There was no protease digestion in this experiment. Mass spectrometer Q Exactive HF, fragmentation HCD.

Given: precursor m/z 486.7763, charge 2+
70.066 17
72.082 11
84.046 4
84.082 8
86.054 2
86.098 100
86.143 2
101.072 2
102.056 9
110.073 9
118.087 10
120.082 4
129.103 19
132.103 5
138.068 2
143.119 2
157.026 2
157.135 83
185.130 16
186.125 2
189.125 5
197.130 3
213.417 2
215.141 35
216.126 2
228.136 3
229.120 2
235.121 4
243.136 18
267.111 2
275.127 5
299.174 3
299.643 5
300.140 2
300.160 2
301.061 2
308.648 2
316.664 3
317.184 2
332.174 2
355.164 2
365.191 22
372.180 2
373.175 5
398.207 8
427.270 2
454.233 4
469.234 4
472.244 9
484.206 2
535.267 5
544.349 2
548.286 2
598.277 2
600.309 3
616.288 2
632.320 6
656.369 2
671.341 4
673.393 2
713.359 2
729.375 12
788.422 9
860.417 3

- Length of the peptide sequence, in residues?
  A total of 9 residues.

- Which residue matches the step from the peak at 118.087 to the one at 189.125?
  The two peaks differ by 71.038; this matches alanine (A), residue mass 71.037.

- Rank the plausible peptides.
  1. AIDEKVQAV (99%)

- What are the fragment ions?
  - 118.087: y1
- 189.125: y2
- 317.184: y3
- 544.349: y5
- 673.393: y6
- 788.422: y7
- 185.130: b2
- 300.160: b3
- 656.369: b6
- 299.174: y3-H2O
- 157.135: a2
- 228.136: internal VQ
- 229.120: internal ID
- 355.164: internal DEK-H2O
- 373.175: internal DEK
- 427.270: internal KVQA
- 472.244: internal DEKV
- 72.082: imm V
- 84.046: imm E-H2O
- 84.082: imm K-NH3
- 86.098: imm L/I
- 101.072: imm Q
- 102.056: imm E

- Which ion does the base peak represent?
  That peak, m/z 86.098, is imm L/I: the immonium ion of leucine or isoleucine.

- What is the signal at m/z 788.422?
  The annotation at m/z 788.422 is y7, which stands for the last 7 residues (DEKVQAV), charge 1+.

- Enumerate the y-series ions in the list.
  y1, y2, y3, y5, y6 and y7.